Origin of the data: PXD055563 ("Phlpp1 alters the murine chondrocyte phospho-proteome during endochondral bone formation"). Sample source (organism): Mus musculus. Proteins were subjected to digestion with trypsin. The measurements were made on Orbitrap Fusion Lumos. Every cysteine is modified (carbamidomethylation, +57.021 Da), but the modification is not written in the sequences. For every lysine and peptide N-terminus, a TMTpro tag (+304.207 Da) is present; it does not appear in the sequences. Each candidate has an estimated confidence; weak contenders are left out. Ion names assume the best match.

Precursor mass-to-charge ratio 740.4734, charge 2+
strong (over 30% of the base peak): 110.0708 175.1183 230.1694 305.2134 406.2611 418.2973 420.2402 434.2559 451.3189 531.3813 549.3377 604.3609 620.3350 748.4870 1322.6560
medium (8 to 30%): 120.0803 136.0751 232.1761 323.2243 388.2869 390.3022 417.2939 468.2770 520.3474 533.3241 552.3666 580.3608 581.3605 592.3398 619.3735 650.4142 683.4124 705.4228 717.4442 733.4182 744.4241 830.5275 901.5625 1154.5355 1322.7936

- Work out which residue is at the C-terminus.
  K, that is, lysine.

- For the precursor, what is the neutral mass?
  With 1.00728 as the proton mass, (m/z − 1.00728) × 2 = 1478.932 Da.

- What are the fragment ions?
  451.3189: y1
650.4142: y3
420.2402: b1
533.3241: b2
604.3609: b3
717.4442: b4
830.5275: b5
901.5625: b6
305.2134: cleaved tag

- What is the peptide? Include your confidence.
  DLAIIAQK (near certain)

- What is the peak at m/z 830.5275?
  It is b5 at m/z 830.5275: the first 5 residues (DLAII), charge 1+.

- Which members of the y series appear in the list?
  y1 and y3.

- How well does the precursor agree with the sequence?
  Since the calculated m/z is 740.4732, the error works out to +0.3 ppm.